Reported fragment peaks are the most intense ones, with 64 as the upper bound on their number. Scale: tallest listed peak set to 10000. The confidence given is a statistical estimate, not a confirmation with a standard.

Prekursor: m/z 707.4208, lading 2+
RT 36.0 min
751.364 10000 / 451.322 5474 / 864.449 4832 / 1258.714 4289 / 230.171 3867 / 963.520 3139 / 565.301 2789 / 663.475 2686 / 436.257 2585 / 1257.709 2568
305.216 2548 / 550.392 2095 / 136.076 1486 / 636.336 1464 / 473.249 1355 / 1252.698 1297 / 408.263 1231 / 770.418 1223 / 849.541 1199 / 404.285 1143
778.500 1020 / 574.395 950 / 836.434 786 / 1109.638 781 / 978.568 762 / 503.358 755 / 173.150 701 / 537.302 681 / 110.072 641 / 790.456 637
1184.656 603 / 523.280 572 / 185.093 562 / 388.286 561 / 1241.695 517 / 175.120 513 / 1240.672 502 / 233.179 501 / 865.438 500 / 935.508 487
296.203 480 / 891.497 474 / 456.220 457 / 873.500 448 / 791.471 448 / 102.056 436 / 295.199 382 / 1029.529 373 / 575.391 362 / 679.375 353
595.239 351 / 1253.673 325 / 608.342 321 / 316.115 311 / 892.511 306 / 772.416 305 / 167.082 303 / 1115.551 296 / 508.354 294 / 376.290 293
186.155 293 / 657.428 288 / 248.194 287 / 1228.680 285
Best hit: [TMTpro]-MEADLVK[TMTpro]
Confidence: 99%
Not ruled out: none close
Molecular formula: C50[13C]14H110N10[15N]4O18S
Theoretical neutral mass: 1412.8194 Da
Error: +5.4 ppm
Share of listed intensity explained: 54%
Bonds covered: 6 of 6
Stretches of unproven order: none
Peak assignments: 102.056 (E immonium); 305.216 (whole tag); 316.115 (internal-EAD); 408.263 (a1); 436.257 (b1); 451.322 (y1); 537.302 (a2); 550.392 (y2); 565.301 (b2); 608.342 (a3); 636.336 (b3); 663.475 (y3); 751.364 (b4); 778.500 (y4); 849.541 (y5); 864.449 (b5); 963.520 (b6)

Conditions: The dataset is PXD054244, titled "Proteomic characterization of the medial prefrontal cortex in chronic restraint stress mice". Material from Mus musculus was analysed. Sample details: material: medial prefrontal cortex. The sample was digested using trypsin. Data were collected on Orbitrap Fusion Lumos.